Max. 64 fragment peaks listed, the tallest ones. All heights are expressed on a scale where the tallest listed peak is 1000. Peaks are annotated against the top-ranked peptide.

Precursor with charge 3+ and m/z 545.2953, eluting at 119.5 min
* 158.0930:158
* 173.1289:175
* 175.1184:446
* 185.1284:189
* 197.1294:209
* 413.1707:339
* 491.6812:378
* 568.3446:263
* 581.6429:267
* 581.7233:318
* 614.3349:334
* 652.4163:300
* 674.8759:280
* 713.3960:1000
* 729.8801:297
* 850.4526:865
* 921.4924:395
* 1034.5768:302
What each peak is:
713.3960: b7
850.4526: y6
175.1184: y1
921.4924: b9
614.3349: y4
1034.5768: y8
729.8801: y12-NH3++
185.1284: int. AL
158.0930: y1-NH3
What it could be:
- SAQALELAHVLYYR [90%]
Calculated monoisotopic mass: 1632.8624 Da
Bond coverage: 6 of 13
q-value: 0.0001
Source protein: Transmembrane protein 143 (Tmem143, Q8VD26)
Protein positions: 329-342
Species: Mus musculus
Observed mass: 1632.864 Da
Residues the ladder does not order: S1-E6, L11-Y13

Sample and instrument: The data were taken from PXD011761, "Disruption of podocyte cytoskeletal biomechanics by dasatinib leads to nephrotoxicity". This sample is of Mus musculus origin. Sample conditions: strain: conditionally immortalized mouse podocyte line; material: differentiated podocytes (cultured cells); treatment: dasatinib; dose: 2 µM; time: 1 h treatment; extract: phosphotyrosine immunoprecipitation, in-gel trypsin digest. The protease used was trypsin. These spectra were measured on Q Exactive.